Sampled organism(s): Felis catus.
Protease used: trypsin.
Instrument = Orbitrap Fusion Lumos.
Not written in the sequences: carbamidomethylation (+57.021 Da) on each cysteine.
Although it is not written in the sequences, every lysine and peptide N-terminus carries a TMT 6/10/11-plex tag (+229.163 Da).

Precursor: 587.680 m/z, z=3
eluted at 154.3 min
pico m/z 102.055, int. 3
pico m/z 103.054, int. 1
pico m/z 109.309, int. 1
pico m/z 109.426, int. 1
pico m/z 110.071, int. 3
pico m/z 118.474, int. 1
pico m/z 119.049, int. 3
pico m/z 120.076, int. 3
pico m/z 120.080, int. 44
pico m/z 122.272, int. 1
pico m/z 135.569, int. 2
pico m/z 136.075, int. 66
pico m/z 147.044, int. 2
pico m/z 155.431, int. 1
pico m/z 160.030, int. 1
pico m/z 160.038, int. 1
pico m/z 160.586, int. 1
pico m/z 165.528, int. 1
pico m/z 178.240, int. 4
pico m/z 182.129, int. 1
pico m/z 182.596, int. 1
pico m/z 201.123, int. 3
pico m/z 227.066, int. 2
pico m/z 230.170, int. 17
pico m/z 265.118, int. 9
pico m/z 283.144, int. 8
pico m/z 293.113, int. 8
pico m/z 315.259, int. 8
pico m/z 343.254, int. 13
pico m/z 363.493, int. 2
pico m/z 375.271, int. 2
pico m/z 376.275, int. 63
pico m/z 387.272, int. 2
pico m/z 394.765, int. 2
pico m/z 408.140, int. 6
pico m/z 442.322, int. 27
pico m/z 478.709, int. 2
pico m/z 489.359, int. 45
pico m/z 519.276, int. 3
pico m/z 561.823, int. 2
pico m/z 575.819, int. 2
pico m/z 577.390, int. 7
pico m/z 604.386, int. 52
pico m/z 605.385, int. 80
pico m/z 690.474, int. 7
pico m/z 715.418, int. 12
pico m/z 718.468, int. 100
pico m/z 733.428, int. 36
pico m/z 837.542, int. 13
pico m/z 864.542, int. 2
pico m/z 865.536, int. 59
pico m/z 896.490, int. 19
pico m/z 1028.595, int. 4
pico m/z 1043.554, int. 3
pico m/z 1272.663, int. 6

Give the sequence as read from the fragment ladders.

Taking the precursor at m/z 587.680 with its charge of 3+, we get a neutral mass of 1760.018 Da.

Here is the y series, read from the C-terminus and starting from water plus a proton (19.018):
y1 376.275: +357.257 = K(+229.16)
y2 489.359: +113.084 = L/I
y3 604.386: +115.027 = D
y4 733.428: +129.042 = E
y5 896.490: +163.062 = Y
y6 1043.554: +147.064 = F
Delta mass, final y ion to intact peptide (MH+): 717.47 = perhaps K(+229.16) + M, after taking off the terminal +229.16 (order unknown)

b series read N-terminus first; origin at a proton (1.007):
b1 343.254: +342.247 = L/I with the terminal +229.16
b2 442.322: +99.068 = V
b3 605.385: +163.063 = Y
b4 718.468: +113.083 = L/I
b5 865.536: +147.068 = F
b6 1028.595: +163.059 = Y
b8 1272.663: +244.068 = perhaps D + E (order unknown)
Difference between MH+ less water and the last b ion: 470.35 = perhaps K(+229.16) + L/I (order unknown)

Matched peptide: IVYLFYEDLK. Calculated mass: 1760.017 Da. The ladders do not distinguish L from I.

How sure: 0.99
What each peak is:
102.055: Imm-E
120.080: Imm-F
136.075: Imm-Y
230.170: tag ion
265.118: int. YE-CO
293.113: int. YE
315.259: a1+
343.254: b1+
376.275: y1+
408.140: int. YED
442.322: b2+
489.359: y2+
577.390: a3+
604.386: y3+
605.385: b3+
690.474: a4+
715.418: y4-H2O+
718.468: b4+
733.428: y4+
837.542: a5+
865.536: b5+
896.490: y5+
1028.595: b6+
1043.554: y6+
1272.663: b8+